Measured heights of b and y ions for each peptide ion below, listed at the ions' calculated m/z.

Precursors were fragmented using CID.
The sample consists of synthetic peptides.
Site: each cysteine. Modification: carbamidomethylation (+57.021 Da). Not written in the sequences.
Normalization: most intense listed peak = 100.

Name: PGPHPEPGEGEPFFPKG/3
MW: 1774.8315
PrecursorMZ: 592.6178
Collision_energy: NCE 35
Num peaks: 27
204.134 4 y2
301.187 21 y3
308.148 3 b6++
346.692 50 y6++
356.674 3 b7++
389.193 29 b4
411.213 14 y7++
448.255 7 y4
449.706 33 b9++
478.217 14 b10++
486.246 5 b5
542.738 100 b11++
581.282 35 y11++
615.289 26 b6
664.799 7 b13++
692.377 83 y6
694.330 27 y13++
738.333 28 b14++
762.859 1 y14++
769.363 7 b8
811.386 1 y15++
821.419 2 y7
839.897 1 y16++
878.441 17 y8
898.405 8 b9
955.427 12 b10
1084.469 14 b11

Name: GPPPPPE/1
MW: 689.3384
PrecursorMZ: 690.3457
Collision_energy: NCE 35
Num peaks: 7
245.113 2 y2
342.166 13 y3
349.187 2 b4
439.219 9 y4
446.240 2 b5
536.271 100 y5
633.324 2 y6

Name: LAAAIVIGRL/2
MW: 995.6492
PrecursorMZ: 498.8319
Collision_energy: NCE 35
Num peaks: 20
185.128 5 b2
256.166 5 b3
288.203 6 y2
327.203 10 b4
335.734 1 y6++
345.224 33 y3
371.253 2 y7++
406.771 3 y8++
433.285 100 b9++
440.287 28 b5
442.290 4 y9++
458.309 23 y4
539.355 24 b6
557.377 36 y5
652.439 25 b7
670.461 15 y6
709.461 6 b8
741.498 5 y7
812.535 9 y8
865.562 11 b9

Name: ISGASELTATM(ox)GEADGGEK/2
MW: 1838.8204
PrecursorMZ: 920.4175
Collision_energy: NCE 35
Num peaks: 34
329.182 3 b4
333.177 2 y3
390.198 17 y4
416.214 2 b5
505.225 12 y5
541.227 3 y11++
545.257 12 b6
576.262 22 y6
591.751 1 y12++
658.341 18 b7
705.305 12 y7
756.330 4 y15++
759.388 8 b8
762.326 50 y8
791.849 4 y16++
820.359 6 y17++
830.425 23 b9
863.875 8 y18++
909.362 27 y9
931.473 2 b10
1010.410 88 y10
1078.509 16 b11
1081.447 77 y11
1135.530 3 b12
1182.494 100 y12
1264.573 13 b13
1295.578 33 y13
1335.610 8 b14
1424.621 12 y14
1450.637 17 b15
1507.658 3 b16
1511.653 13 y15
1564.680 2 b17
1693.722 8 b18

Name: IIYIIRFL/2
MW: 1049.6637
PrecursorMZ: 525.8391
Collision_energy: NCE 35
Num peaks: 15
227.175 29 b2
279.170 10 y2
390.239 58 b3
412.755 20 y6++
435.271 11 y3
460.292 52 b7++
469.297 31 y7++
503.323 56 b4
548.355 25 y4
616.407 8 b5
661.440 15 y5
772.508 18 b6
824.503 100 y6
919.576 12 b7
937.587 7 y7